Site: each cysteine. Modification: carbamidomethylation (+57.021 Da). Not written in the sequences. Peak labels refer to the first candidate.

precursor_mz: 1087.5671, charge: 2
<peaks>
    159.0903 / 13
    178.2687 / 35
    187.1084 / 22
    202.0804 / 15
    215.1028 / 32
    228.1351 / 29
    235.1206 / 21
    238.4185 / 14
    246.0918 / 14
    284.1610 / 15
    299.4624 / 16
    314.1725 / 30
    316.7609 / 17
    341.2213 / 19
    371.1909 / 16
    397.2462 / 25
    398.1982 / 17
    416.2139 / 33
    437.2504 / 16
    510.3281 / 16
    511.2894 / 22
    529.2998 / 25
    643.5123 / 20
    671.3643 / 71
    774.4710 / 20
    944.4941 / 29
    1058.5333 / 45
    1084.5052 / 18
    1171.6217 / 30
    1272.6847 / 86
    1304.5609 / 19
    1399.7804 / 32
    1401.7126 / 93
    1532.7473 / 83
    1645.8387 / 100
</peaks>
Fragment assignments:
* 437.2504 = y3
* 671.3643 = y5
* 944.4941 = y8
* 1058.5333 = y9
* 1171.6217 = y10
* 1401.7126 = y12
* 1532.7473 = y13
* 1645.8387 = y14
* 416.2139 = b4
* 529.2998 = b5
* 284.1610 = b3-H2O
* 511.2894 = b5-H2O
* 228.1351 = LN internal
* 235.1206 = PH internal
* 341.2213 = LNL internal
* 371.1909 = ATTP internal
Shortlist:
  TSLNLLMETLNATTPHYVR - 99%
Theoretical neutral mass: 2173.1201 Da
Precursor mass error: -0.2 ppm
Backbone bonds with an ion: 9 of 18
Organism: Mus musculus
Residues whose order the peaks leave open: T1-N4, E8-T9, A12-T14, P15-H16, Y17-R19

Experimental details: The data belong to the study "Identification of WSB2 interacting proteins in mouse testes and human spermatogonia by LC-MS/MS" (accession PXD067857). The study covers Homo sapiens and Mus musculus. Recorded for this sample: material: testis lysate; treatment: anti-WSB2 pull-down. Protease: trypsin. Instrument for these spectra: Orbitrap Fusion Lumos. Processing: isotope clusters collapsed and converted to charge 1; other peaks left as measured.